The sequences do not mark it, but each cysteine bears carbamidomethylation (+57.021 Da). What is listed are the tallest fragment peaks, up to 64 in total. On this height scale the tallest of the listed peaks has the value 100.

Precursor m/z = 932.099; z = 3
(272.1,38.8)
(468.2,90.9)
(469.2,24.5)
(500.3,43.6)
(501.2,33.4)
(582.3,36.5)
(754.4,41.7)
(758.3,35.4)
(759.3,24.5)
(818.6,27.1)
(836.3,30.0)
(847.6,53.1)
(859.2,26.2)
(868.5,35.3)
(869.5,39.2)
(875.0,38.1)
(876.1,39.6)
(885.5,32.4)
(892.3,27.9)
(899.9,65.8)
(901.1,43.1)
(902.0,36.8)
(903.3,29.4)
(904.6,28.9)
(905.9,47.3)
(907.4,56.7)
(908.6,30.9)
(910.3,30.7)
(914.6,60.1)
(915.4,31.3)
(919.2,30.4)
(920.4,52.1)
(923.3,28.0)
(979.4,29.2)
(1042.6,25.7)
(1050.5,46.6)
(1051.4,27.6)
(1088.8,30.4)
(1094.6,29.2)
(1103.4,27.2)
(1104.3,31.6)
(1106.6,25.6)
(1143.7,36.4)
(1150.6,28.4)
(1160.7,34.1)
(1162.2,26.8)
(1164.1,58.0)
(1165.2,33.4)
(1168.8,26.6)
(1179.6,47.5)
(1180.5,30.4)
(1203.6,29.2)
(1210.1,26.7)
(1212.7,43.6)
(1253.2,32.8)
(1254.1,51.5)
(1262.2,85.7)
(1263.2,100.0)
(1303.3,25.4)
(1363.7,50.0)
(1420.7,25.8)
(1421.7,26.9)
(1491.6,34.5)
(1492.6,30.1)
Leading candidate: GTLSVMDQFAQEIATCSSNN[+0.9840]GNPVPR
ID confidence: 0.80
Explained peaks:
468.2	y(4)
1262.2	y(23)^2 or b(24)^2
1164.1	b(22)^2
920.4	b(17)^2
1050.5	b(10)
1212.7	b(23)^2
754.4	y(7)
272.1	y(2) or b(3)
582.3	y(5)
868.5	y(8)
1491.6	b(14)
1253.2	b(24)-18^2 or y(23)-18^2
1492.6	b(14) 13C
1203.6	b(23)-18^2
1094.6	y(20)-18^2
979.4	b(9)
1051.4	b(10) 13C
1103.4	y(20)^2
1421.7	b(13) 13C
1168.8	y(21)^2
1420.7	b(13)
1042.6	y(10)
469.2	y(4) 13C

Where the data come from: This sample is of Mus musculus origin. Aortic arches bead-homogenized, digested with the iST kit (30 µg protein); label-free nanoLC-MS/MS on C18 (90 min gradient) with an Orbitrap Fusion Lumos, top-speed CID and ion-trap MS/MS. Recorded for this sample: material: aortic arch; genotype: Ldlr knockout; medium: high-fat diet; time: 15 weeks of treatment; treatment: control antisense oligonucleotide (ASO-CT). Enzyme: trypsin. Fragment spectra were generated by CID and measured on Orbitrap Fusion Lumos. The fragment scans are low resolution (about ±0.5 m/z).